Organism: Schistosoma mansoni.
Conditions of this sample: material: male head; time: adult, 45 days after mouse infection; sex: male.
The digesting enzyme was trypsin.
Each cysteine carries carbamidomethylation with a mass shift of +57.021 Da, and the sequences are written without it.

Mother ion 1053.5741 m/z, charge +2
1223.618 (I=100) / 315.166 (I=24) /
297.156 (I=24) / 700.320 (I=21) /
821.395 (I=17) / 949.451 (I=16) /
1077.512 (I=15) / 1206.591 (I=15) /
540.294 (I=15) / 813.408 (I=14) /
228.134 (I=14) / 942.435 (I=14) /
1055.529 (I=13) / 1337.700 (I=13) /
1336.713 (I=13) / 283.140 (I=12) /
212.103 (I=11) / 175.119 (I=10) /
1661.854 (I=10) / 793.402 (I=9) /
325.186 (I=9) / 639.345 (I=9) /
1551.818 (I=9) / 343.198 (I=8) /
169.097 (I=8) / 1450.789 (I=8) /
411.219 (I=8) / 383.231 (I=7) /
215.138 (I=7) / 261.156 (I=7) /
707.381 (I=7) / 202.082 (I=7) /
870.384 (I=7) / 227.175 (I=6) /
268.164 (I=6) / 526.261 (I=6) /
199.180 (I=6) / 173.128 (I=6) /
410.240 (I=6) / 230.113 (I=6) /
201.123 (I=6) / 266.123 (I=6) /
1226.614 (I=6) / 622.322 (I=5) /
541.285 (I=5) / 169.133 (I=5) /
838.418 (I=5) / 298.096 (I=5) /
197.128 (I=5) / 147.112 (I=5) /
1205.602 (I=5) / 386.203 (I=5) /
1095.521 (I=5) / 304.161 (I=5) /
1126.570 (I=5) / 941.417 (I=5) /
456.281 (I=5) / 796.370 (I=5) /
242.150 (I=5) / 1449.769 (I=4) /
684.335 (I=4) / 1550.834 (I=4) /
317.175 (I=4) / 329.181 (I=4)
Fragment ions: y1 147.11 | internal-PA 169.10 | internal-SI-CO 173.13 | internal-TL-H2O 197.13 | internal-LL-CO 199.18 | internal-SI 201.12 | internal-NS 202.08 | internal-QT-H2O 212.10 | internal-TL 215.14 | internal-LL 227.18 | b2 228.13 | internal-QT 230.11 | internal-IQ 242.15 | internal-HQ 266.12 | b3-H2O 297.16 | internal-CH 298.10 | b3 315.17 | internal-IQT-H2O 325.19 | internal-SIQ 329.18 | internal-IQT 343.20 | y3-NH3 386.20 | b4-H2O 410.24 | b4-NH3 411.22 | internal-IQTL 456.28 | y4 540.29 | b6-H2O 639.35 | internal-PALELC 684.34 | y5 700.32 | y6-NH3 796.37 | y6 813.41 | y7 942.44 | y8 1055.53 | y9 1126.57 | y10-H2O 1205.60 | y10-NH3 1206.59 | y10 1223.62 | y11 1336.71 | y12 1449.77 | y13 1550.83 | y14-NH3 1661.85
Best match: INSIQTLLPALELCHQQK [firm]
Mods: only the fixed ones
Calculated mass: 2105.1303 Da
Error: +1.6 ppm
Bond coverage: 13 of 17
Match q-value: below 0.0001
Order not fixed by the main ion series: I1-N2, I4-Q5, H15-Q17